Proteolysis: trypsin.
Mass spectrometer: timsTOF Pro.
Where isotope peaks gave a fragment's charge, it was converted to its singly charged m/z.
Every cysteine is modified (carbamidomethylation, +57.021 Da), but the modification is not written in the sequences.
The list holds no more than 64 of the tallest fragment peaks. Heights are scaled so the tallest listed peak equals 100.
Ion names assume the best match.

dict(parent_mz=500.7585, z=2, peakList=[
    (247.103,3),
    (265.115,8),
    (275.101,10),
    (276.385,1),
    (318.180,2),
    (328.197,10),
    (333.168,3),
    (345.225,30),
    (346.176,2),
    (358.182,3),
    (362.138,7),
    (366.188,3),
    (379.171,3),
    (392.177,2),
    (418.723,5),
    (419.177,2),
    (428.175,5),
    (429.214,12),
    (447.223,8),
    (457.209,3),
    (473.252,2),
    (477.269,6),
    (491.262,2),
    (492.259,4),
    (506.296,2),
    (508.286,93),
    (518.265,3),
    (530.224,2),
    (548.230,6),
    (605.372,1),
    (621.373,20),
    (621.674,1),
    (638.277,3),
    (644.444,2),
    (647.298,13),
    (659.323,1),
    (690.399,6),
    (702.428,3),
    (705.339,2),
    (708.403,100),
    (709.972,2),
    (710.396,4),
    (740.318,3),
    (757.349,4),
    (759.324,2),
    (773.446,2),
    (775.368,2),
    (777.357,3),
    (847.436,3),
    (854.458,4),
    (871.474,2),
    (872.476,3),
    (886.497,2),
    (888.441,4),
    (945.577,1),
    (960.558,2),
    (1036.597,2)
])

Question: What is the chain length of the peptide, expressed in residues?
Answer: Number of residues: 8.

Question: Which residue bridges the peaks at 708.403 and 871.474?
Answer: Between the peaks lies a gap of 163.071, matching tyrosine (Y), for which the residue mass is 163.063.

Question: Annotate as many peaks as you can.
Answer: y(3)+ +IGR (345.23), y(4)+ +Y (508.29), y(5)+ +L (621.37), y(6)+ +S (708.40), y(7)+ +Y (871.47), y(3)-NH3+ (328.20), y(4)-NH3+ (491.26), y(6)-H2O+ (690.40), b(2)-H2O+ (275.10), b(3)-H2O+ (362.14), b(5)-H2O+ (638.28), a(2)+ (265.12), internal SLYI (477.27)

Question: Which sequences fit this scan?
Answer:
#1 EYSLYIGR	high, 99%

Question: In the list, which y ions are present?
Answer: y3, y4, y5, y6 and y7.

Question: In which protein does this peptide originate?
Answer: Serum amyloid P-component (APCS, P02743), residues 89 to 96.

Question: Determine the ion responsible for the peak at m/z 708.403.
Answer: The ion observed at m/z 708.403 is y(6)+. It represents the last 6 residues (SLYIGR), charge 1+.